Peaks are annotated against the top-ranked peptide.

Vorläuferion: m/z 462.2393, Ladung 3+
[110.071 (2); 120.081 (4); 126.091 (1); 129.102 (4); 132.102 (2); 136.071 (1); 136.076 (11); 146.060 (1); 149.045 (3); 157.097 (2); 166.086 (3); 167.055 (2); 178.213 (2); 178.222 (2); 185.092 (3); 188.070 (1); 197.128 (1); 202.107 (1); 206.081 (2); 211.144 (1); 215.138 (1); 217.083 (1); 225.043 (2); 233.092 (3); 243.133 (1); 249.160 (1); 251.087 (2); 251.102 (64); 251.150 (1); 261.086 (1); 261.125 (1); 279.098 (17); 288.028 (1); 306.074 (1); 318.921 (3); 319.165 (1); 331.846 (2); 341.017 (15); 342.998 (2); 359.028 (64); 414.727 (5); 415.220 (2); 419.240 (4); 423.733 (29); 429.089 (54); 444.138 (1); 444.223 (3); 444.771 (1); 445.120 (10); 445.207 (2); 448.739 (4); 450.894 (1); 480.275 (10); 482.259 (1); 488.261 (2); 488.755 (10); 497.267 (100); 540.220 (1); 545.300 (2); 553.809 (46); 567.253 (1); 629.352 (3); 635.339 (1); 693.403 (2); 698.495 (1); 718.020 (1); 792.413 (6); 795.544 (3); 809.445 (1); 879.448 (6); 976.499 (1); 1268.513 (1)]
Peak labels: 166.086 [y1], 419.240 [y3], 809.445 [y6], 448.739 [y7(2+)], 497.267 [y8(2+)], 331.846 [y8(3+)], 553.809 [y9(2+)], 635.339 [y10(2+)], 279.098 [b2], 629.352 [y5-NH3], 792.413 [y6-NH3], 879.448 [y7-NH3], 976.499 [y8-NH3], 488.261 [y8-H2O(2+)], 488.755 [y8-NH3(2+)], 545.300 [y9-NH3(2+)], 261.086 [b2-H2O], 251.102 [a2], 157.097 [int PS-CO], 185.092 [int PS], 211.144 [int LP], 120.081 [immonium F], 136.076 [immonium Y]
Match: DYLPSYARPRF, probability 99%
Chemical formula: C65H93N17O17; Monoisotopic mass: 1383.6935 Da; Precursor mass error: +1.8 ppm; Matched intensity: 53%; Bonds covered: 7 of 10; Neutral mass: 1383.696 Da; Residues whose order the peaks leave open: Y6-R8, P9-R10

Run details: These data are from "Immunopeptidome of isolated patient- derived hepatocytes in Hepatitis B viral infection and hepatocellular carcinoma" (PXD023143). The material is from Homo sapiens. No enzymatic digestion preceded the measurement of these peptides. Acquisition: HCD on Orbitrap Fusion Lumos.